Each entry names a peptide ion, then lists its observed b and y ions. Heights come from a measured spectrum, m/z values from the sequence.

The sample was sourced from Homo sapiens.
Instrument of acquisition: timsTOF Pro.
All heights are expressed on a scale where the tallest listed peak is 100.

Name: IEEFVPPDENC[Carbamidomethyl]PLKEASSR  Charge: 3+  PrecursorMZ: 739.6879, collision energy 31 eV
243.13 74 b2
372.18 56 b3
420.22 25 y4
444.25 43 y8 2+
519.24 18 b4
549.26 11 y5
581.29 26 y10 2+
618.31 34 b5
645.81 33 y11 2+
703.32 17 y12 2+
715.37 23 b6
751.85 75 y13 2+
800.38 100 y14 2+
849.91 38 y15 2+
887.49 23 y8
923.44 43 y16 2+
987.96 9 y17 2+
1047.53 31 y9
1052.49 28 y18 2+
1161.57 25 y10

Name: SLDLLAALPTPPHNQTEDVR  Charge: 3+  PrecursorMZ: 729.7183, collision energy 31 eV
274.19 29 y2
316.15 53 b3
429.23 44 b4
499.74 23 y8 2+
542.32 38 b5
596.79 100 y10 2+
613.36 26 b6
619.30 28 y5
684.39 45 b7
695.84 89 y12 2+
720.90 48 b14 2+
747.36 23 y6
752.38 47 y13 2+
787.90 55 y14 2+
797.48 17 b8
823.42 29 y15 2+
861.41 29 y7
879.96 55 y16 2+
994.02 8 y18 2+
1192.57 27 y10

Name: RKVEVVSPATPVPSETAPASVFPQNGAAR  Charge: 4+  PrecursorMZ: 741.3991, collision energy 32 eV
357.19 90 y7 2+
374.21 55 y4
399.75 67 b7 2+
430.72 100 y8 2+
483.79 77 b9 2+
534.31 57 b10 2+
607.82 81 y12 2+
612.38 60 b5
616.32 65 y6
632.37 51 b12 2+
680.90 41 b13 2+
711.45 20 b6
713.37 41 y7
798.48 83 b7
860.44 30 y8
874.98 75 b17 2+
959.51 48 y9
966.57 42 b9
999.01 62 y20 2+
1046.54 38 y10
1067.62 33 b10
1117.57 41 y11
1214.63 17 y12
1263.74 36 b12
1285.66 26 y13

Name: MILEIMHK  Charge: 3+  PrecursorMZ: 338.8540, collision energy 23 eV
284.17 45 y2
358.22 100 b3
415.21 22 y3
528.30 45 y4
657.34 42 y5

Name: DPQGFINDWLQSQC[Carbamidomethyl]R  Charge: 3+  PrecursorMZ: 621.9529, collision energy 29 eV
335.15 27 y2
341.15 36 b3
398.17 42 b4
463.21 30 y3
545.24 9 b5
550.24 82 y4
658.32 26 b6
678.30 100 y5
772.36 58 b7
791.38 38 y6
887.39 50 b8
977.46 20 y7
1073.47 14 b9
1092.49 30 y8
1186.55 31 b10

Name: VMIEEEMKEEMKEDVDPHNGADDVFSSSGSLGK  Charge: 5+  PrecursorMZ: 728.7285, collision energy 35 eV
231.12 32 b2
318.17 37 y7 2+
344.20 16 b3
361.69 48 y8 2+
404.25 23 y4
435.22 31 y9 2+
461.27 35 y5
473.24 34 b4
548.30 100 y6
635.34 66 y7
720.83 32 y15 2+
722.37 54 y8
731.33 22 b6
862.37 34 b7
869.44 4 y9
925.91 24 b15 2+
1248.55 27 b10

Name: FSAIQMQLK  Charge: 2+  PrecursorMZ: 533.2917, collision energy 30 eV
235.11 37 b2
260.20 49 y2
306.14 77 b3
388.26 74 y3
519.30 89 y4
547.29 32 b5
647.35 96 y5
760.44 100 y6
831.48 43 y7
918.51 82 y8
919.47 55 b8

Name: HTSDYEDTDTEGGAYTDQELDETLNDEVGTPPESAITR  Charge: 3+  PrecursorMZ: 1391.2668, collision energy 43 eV
389.25 50 y3
435.74 100 y8 2+
460.29 41 y4
547.32 79 y5
604.24 46 b5
733.28 57 b6
848.31 34 b7
870.47 97 y8
914.95 98 y17 2+
971.52 68 y9
1028.54 62 y10
1093.53 66 y20 2+
1172.45 90 b21 2+
1287.50 56 b23 2+
1294.47 56 b11
1485.72 42 y14
1554.71 67 y29 2+
1572.63 62 b28 2+
1651.67 55 b30 2+

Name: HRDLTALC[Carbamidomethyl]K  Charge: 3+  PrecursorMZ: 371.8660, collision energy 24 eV
307.14 51 y2
409.19 56 b3
420.23 56 y3
491.26 100 y4
522.28 68 b4
694.36 50 b6
807.45 50 b7